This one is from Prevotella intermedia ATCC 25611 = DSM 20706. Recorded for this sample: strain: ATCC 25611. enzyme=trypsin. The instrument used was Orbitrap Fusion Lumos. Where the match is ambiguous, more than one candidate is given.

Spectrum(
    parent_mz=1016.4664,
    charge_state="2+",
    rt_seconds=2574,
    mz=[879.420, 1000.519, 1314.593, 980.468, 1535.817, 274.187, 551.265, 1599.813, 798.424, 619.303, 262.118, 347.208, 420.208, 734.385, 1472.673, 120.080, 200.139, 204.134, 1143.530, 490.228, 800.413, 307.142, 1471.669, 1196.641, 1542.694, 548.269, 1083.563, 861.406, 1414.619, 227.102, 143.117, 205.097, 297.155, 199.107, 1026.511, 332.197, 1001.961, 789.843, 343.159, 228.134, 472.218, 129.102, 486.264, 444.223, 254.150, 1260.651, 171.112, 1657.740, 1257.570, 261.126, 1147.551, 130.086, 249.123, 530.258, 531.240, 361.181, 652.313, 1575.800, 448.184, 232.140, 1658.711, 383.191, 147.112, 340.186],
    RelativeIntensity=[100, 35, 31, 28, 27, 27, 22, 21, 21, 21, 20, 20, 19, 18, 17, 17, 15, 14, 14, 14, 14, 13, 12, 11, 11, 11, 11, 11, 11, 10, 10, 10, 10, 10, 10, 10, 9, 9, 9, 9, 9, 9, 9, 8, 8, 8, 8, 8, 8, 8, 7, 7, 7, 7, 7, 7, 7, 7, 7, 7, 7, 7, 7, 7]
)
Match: no confident match
Measured neutral mass: 2030.918 Da